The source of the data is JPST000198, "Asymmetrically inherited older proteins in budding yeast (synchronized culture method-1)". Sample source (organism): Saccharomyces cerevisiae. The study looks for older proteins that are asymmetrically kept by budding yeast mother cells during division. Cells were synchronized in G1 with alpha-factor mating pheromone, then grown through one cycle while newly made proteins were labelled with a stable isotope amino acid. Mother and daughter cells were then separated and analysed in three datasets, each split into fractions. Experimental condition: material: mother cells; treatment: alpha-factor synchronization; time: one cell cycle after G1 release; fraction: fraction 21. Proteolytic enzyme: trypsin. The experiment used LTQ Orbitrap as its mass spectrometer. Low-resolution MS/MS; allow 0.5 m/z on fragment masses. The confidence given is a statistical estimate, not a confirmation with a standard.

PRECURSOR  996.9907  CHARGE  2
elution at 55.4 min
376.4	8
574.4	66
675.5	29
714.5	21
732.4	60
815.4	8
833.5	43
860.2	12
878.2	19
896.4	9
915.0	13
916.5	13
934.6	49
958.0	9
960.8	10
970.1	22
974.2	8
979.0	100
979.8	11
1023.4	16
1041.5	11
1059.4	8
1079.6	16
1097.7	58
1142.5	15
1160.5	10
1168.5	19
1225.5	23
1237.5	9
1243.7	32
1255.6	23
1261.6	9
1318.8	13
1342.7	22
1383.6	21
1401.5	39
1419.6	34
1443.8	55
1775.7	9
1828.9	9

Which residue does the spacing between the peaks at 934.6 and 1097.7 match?
Gap of 163.1 observed, consistent with residue mass 163.1 for tyrosine (Y).

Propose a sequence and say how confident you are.
VYSSITSSAYTTGTPTSAAK (prob. 99%)

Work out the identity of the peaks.
574.4 (y6); 732.4 (y8); 1097.7 (y11); 1443.8 (y15); 934.6 (y10); 833.5 (y9); 1419.6 (b14); 1243.7 (b12-H2O); 675.5 (y7); 1255.6 (y13); 1342.7 (y14); 714.5 (y8-H2O); 1168.5 (y12); 1079.6 (y11-H2O); 1142.5 (b11-H2O); 916.5 (y10-H2O); 1318.8 (b13); 1041.5 (b10-H2O); 1160.5 (b11); 896.4 (b9); 1828.9 (b19-H2O); 1261.6 (b12); 1775.7 (b18); 376.4 (y4); 815.4 (y9-H2O); 1059.4 (b10)

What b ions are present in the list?
b9, b10, b11, b12, b13, b14 and b18.